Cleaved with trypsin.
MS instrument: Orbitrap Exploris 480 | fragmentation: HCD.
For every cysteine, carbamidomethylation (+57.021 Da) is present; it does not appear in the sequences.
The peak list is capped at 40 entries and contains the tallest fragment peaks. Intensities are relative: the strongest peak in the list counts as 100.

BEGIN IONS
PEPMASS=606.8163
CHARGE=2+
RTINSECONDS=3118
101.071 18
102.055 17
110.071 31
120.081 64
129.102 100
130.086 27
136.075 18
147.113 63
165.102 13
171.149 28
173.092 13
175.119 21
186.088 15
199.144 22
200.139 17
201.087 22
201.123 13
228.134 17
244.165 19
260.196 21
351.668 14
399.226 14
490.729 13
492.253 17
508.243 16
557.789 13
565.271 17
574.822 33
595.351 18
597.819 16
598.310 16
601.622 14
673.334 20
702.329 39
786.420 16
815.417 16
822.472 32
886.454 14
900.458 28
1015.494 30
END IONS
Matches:
- M(+15.99)DKNISFTLK: good, 90%
Modifications: oxidation on M1 | Mass error: -3.3 ppm | Cleavages seen: 4 of 9 | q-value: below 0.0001 | Observed mass: 1211.618 Da | Order not fixed by the main ion series: M1-K3, N4-I5, S6-T8
Fragment annotation: 120.081 immonium F; 129.102 y1-H2O; 130.086 y1-NH3; 147.113 y1; 260.196 y2; 574.822 parent-CH4SO++; 595.351 y5; 597.819 parent-H2O++; 598.310 parent-NH3++; 822.472 y7
Probably co-isolated: VVEAIHADFGR/2 at m/z 607.32, with 175.119 y1; 199.144 b2; 399.226 b4; 565.271 y5; 702.329 y6; 815.417 y7; 886.454 y8; 1015.494 y9